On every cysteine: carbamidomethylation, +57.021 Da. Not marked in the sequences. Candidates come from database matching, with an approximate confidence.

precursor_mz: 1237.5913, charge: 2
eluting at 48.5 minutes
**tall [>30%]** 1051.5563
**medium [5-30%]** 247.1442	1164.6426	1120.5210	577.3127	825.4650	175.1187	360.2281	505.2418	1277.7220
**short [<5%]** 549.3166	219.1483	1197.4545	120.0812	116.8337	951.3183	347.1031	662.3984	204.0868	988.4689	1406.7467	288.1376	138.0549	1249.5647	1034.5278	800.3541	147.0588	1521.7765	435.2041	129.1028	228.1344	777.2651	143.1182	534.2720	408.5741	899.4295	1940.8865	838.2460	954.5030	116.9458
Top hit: no peptide assigned

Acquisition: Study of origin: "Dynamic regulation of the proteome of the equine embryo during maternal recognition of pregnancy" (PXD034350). The sample derives from Equus caballus. The study examines how the proteome and transcriptome of the equine embryo change during maternal recognition of pregnancy. Embryos were collected by uterine flushing from mares on days 10 to 13 after ovulation, and proteins were compared mainly between small (≤5 mm) and large (≥7 mm) embryos. Recorded for this sample: material: embryo (conceptus). The peptides result from digestion with trypsin. Acquisition details: instrument Q Exactive HF, fragmentation HCD.